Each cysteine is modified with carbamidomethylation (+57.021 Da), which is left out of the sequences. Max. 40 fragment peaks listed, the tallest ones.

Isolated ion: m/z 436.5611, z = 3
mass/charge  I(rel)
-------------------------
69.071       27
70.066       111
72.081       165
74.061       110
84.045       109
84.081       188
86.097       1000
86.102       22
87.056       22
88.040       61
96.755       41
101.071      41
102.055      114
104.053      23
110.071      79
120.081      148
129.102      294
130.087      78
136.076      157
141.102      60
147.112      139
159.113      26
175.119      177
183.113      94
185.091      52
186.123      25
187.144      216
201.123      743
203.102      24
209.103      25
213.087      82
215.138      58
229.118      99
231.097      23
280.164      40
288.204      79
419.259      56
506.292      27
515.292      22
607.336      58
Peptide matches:
* DLETIETSSGKK	fairly confident
PTMs: none; Elemental formula: C54H94N14O23; Theoretical neutral mass: 1306.6616 Da; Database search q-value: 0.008; From protein: Uncharacterized protein (TRIADDRAFT_32264, B3SAJ0); Residues: 301-312
Annotated peaks: imm(L/I) = 86.097, a2 = 201.123, y1-H2O = 129.102, TI-CO internal = 187.144, imm(K-NH3) = 84.081, y1 = 147.112, imm(E) = 102.055, y1^2 = 74.061, imm(E-H2O) = 84.045, b2 = 229.118, ET-H2O internal = 213.087, y1-NH3 = 130.087, a1 = 88.040, y6 = 607.336, TI internal = 215.138, y4 = 419.259, y5 = 506.292, GK internal = 186.123, ET-CO internal = 203.102, ET internal = 231.097

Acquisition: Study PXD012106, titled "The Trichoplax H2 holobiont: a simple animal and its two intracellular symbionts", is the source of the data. The sample comes from Trichoplax sp. H2. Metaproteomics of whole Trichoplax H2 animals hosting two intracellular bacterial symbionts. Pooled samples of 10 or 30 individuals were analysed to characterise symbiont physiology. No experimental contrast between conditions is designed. FASP digestion of pooled Trichoplax (10 or 30 animals), 0.8-3 ug peptide, nanoLC 75 cm C18 column with 460 min gradient, Q Exactive Plus. Sample conditions: material: whole animals. The peptides come from proteins digested with trypsin. The method of fragmentation was HCD.